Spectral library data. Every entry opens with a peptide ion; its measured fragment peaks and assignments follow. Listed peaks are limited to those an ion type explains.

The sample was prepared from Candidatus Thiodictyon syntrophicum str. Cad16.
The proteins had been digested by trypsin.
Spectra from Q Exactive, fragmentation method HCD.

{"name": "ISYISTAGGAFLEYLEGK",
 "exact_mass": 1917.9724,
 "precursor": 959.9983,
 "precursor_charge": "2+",
 "peak_mz": [136.076, 346.176, 1183.599, 1442.717, 364.186, 1254.635, 609.324, 1355.684, 249.159, 998.519, 1126.577, 204.134, 446.262, 738.366, 201.123, 851.443, 449.275, 251.102, 315.166, 333.177, 1069.555, 277.154, 223.107, 477.270, 1556.811, 183.113, 1555.804, 120.081, 406.198, 451.220, 390.202, 129.102, 173.128, 669.336, 388.186, 546.292],
 "RelativeIntensity": [100, 79, 65, 50, 49, 31, 29, 27, 27, 20, 19, 17, 17, 16, 16, 15, 15, 15, 14, 13, 12, 12, 9, 7, 7, 6, 6, 5, 5, 5, 5, 4, 4, 4, 4, 2],
 "assignment": ["immonium Y", "b3-18", "y11", "y14", "b3", "y12", "y5", "y13", "int(YI-28)", "y8", "y10", "y2", "y4", "y6", "b2", "y7", "a4", "int(SY)", "y3-18", "y3", "y9", "int(YI)", "int(SY-28)", "b4", "y15 isotope", "b2-18", "y15", "immonium F", "int(LEY)", "int(SYIS)", "int(FLE)", "y1-18", "a2", "y13-18^2+", "int(LEY-18)", "b5-18"]}
Est. probability: 99%

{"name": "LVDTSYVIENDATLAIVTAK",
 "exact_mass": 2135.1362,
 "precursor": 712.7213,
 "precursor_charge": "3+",
 "peak_mz": [602.385, 185.165, 816.520, 418.265, 715.471, 887.555, 531.349, 679.329, 319.197, 213.159, 1116.627, 661.320, 1002.580, 187.144, 136.075, 215.139, 328.186, 334.140, 147.113, 243.134, 778.395, 218.150, 891.476, 341.109, 760.385, 130.086, 359.119, 185.128, 472.204, 251.102, 223.107, 226.081, 352.150, 230.077, 217.081, 298.210, 244.092],
 "RelativeIntensity": [100, 79, 72, 59, 49, 45, 38, 36, 33, 32, 29, 24, 23, 14, 14, 13, 13, 12, 12, 12, 11, 11, 11, 11, 10, 9, 9, 8, 8, 8, 8, 7, 7, 6, 6, 6, 6],
 "assignment": ["y6", "a2", "y8", "y4", "y7", "y9", "y5", "b6", "y3", "b2", "y11", "b6-18", "y10", "int(TL-28)", "immonium Y", "int(TL)", "b3", "int(TSY-18)", "y1", "int(IE)", "b7", "y2", "b8", "int(END-18)", "b7-18", "y1-17", "int(END)", "int(LA)", "int(IEND)", "int(SY)", "int(SY-28)", "int(EN-18)", "int(TSY)", "int(ND)", "int(DT)", "int(LAI)", "int(EN)"]}
Est. probability: 99%

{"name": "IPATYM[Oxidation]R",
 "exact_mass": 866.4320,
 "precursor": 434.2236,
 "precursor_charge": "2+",
 "peak_mz": [377.681, 593.305, 690.359, 522.269, 657.303, 586.266, 345.682, 754.356, 175.119, 485.220, 183.149, 368.677, 136.076],
 "RelativeIntensity": [100, 93, 70, 62, 55, 47, 28, 25, 12, 10, 8, 8, 6],
 "assignment": ["y6^2+", "y5-64", "y6-64", "y4-64", "y5", "y4", "y6-64^2+", "y6", "y1", "y3", "a2", "y6-18^2+", "immonium Y"]}
Est. probability: 99%

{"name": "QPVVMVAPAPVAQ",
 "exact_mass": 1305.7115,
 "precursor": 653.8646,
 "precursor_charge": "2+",
 "peak_mz": [218.114, 147.076, 893.494, 414.235, 407.229, 197.128, 725.402, 538.269, 268.166, 169.134, 130.050, 201.087, 875.484, 707.391, 637.340, 636.353, 325.187, 427.237, 436.255, 555.297, 708.382, 406.244, 597.344, 365.218, 526.307, 296.197, 537.285, 424.255, 1071.601, 396.225, 307.176, 401.223, 582.325, 317.183, 200.103, 308.161],
 "RelativeIntensity": [100, 89, 68, 66, 61, 55, 55, 50, 46, 45, 37, 36, 32, 30, 27, 17, 17, 16, 16, 16, 15, 15, 15, 12, 8, 7, 7, 6, 6, 5, 5, 4, 4, 4, 4, 3],
 "assignment": ["y2", "y1", "b9", "y4", "b4-17", "int(PV)", "b7", "b5-17", "int(VAP)", "int(PV-28)", "y1-17", "y2-17", "b9-18", "b7-18", "b6-17", "b6-18", "b3", "int(PVVM)", "int(PAPVA)", "b5", "b7-17", "b4-18", "int(PVVMVA)", "int(PAPV)", "int(PVVMV)", "int(PVV)", "b5-18", "b4", "b11-18", "y4-18", "b3-18", "int(VMVA)", "y6", "y3", "y2-18", "b3-17"]}
Est. probability: 99%

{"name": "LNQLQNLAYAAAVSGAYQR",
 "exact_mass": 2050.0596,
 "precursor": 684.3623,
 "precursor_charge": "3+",
 "peak_mz": [681.331, 136.076, 594.298, 851.434, 780.399, 922.474, 895.497, 878.473, 356.192, 1041.539, 175.119, 993.515, 235.107, 711.377, 466.241, 469.275, 694.349, 537.277, 207.113, 597.337, 1130.611, 228.134, 306.144, 1129.605, 807.441, 286.150, 449.216, 214.118, 243.108, 242.149, 143.081],
 "RelativeIntensity": [100, 85, 70, 40, 39, 35, 32, 26, 22, 16, 16, 14, 14, 13, 7, 7, 6, 6, 6, 5, 5, 5, 5, 5, 4, 4, 4, 4, 4, 4, 3],
 "assignment": ["y6", "immonium Y", "y5", "y8", "y7", "y9", "b8", "b8-17", "b3", "b9-17", "y1", "y10", "int(AY)", "b6", "y3", "b4", "b6-17", "y4", "int(AY-28)", "b5", "b10 isotope", "b2", "int(AYA)", "b10", "b7-17", "y2-17", "y3-17", "int(AAA)", "int(NQ)", "int(QL)", "int(AA)"]}
Est. probability: 99%

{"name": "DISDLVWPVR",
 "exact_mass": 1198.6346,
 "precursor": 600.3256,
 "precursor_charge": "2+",
 "peak_mz": [201.124, 971.534, 557.320, 656.389, 371.240, 229.119, 884.502, 769.474, 316.150, 431.179, 175.119, 354.214, 413.165, 286.155],
 "RelativeIntensity": [100, 71, 67, 39, 35, 26, 20, 20, 18, 17, 14, 13, 3, 3],
 "assignment": ["a2", "y8", "y4", "y5", "y3", "b2", "y7", "y6", "b3", "b4", "y1", "y3-17", "b4-18", "int(VW)"]}
Est. probability: 99%